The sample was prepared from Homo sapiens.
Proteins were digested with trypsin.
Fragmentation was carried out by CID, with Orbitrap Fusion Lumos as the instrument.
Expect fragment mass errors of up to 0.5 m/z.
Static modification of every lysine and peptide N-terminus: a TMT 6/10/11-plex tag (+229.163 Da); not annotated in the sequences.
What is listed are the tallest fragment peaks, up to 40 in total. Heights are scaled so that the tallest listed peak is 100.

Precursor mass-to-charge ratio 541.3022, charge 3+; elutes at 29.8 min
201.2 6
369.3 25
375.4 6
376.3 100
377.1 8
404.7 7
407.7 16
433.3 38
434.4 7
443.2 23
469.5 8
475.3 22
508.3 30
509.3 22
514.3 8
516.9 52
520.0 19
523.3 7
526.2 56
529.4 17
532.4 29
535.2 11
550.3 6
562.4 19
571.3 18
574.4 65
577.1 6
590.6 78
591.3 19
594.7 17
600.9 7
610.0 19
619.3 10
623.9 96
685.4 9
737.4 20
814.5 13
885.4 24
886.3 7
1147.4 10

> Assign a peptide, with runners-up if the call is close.
DLINEAM[+15.9949]DVK (99%)

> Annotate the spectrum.
369.3 (y4++), 376.3 (y1+), 377.1 (y1+ isotope), 404.7 (y5++), 407.7 (b5++), 443.2 (b6++), 469.5 (y6++), 475.3 (y2+), 516.9 (b7++), 526.2 (y7++), 535.2 (precursor-H2O+++), 571.3 (b3+), 574.4 (b8++), 623.9 (b9++), 685.4 (b4+), 737.4 (y4+), 814.5 (b5+), 885.4 (b6+), 886.3 (b6+ isotope), 1147.4 (b8+)

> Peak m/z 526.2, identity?
Ion: y7++. m/z: 526.2. Corresponds to the last 7 residues (NEAMDVK), charge 2+.

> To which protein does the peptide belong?
Serine/threonine-protein kinase 4 (STK4, Q13043), residues 292 to 301.

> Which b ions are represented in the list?
b3, b4, b5, b6, b7, b8 and b9.